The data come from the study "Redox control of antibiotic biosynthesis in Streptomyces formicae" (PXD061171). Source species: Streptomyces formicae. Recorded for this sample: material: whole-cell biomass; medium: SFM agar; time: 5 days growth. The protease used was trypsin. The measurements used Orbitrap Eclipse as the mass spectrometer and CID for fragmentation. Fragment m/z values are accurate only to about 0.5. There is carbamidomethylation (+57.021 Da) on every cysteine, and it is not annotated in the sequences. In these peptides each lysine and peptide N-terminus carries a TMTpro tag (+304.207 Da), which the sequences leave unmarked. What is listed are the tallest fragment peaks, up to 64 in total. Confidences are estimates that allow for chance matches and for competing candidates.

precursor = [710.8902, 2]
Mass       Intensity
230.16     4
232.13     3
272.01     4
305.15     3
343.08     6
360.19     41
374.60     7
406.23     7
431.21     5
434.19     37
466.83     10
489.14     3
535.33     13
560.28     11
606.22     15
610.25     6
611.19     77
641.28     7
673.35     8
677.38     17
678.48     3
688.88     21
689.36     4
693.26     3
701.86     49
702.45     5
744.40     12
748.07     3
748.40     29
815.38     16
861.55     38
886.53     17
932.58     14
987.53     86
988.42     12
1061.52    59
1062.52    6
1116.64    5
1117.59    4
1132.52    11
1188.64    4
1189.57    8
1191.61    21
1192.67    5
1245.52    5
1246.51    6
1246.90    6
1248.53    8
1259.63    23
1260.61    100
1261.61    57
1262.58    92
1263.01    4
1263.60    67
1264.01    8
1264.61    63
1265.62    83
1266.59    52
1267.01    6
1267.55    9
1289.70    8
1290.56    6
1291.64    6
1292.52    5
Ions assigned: 232.13 (y2) | 343.08 (y4-NH3) | 360.19 (y4) | 406.23 (a1) | 434.19 (b1) | 489.14 (y5) | 535.33 (b2) | 560.28 (y6) | 606.22 (b3) | 673.35 (y7) | 677.38 (b4) | 678.48 (b4 M+1) | 701.86 (p-H2O(2+)) | 744.40 (y8) | 748.40 (b5) | 815.38 (y9) | 861.55 (b6) | 886.53 (y10) | 932.58 (b7) | 987.53 (y11) | 988.42 (y11 M+1) | 1061.52 (b8) | 1062.52 (b8 M+1) | 1132.52 (b9) | 1189.57 (b10) | 1246.51 (b11)
Top hit: ETAAAIAEAGGR - 99%
Modifications: only the fixed ones
Error: +1.1 ppm
Share of listed intensity explained: 40%
Bond coverage: 11 of 11
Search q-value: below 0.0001
From protein: 3-oxoacyl-[acyl-carrier protein] reductase (KY5_7357c, A0A291QLQ4)
Residues: 46-57
Residues the ladder does not order: none